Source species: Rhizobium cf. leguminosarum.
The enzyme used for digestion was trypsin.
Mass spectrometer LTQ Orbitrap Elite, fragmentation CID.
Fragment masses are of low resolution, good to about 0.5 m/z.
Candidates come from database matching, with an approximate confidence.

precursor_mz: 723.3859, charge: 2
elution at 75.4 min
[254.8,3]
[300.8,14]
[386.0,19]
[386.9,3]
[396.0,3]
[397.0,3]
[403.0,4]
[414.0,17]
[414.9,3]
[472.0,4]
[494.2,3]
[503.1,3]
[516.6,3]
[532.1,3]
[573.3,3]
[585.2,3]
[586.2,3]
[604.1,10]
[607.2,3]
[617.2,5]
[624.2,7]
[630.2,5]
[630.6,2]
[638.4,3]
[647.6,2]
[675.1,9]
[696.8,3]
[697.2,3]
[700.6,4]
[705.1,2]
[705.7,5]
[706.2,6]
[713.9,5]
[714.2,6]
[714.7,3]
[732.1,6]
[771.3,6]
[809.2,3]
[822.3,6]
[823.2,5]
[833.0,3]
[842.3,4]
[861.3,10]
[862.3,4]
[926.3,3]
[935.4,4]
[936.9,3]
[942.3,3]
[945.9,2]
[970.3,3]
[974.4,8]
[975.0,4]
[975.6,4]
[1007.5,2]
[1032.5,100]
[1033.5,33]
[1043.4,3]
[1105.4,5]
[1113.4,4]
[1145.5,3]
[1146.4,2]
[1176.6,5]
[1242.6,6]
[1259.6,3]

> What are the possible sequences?
GENLPIFATVAEGK, 99%

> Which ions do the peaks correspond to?
300.8	b3+
386.0	a4+ or y4-H2O+
396.0	b4-H2O+
397.0	b4-NH3+
414.0	b4+
414.9	b4+ isotope
494.2	b5-NH3+
503.1	y5+
604.1	y6+
607.2	b6-NH3+
624.2	b6+
675.1	y7+
771.3	b7+
822.3	y8+
842.3	b8+
926.3	b9-NH3+
935.4	y9+
1032.5	y10+
1033.5	y10+ isotope
1113.4	b11+
1145.5	y11+
1146.4	y11+ isotope
1259.6	y12+

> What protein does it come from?
Succinate--CoA ligase [ADP-forming] subunit alpha (sucD, A0A179BZ23, Rhizobium leguminosarum), residues 54 to 67.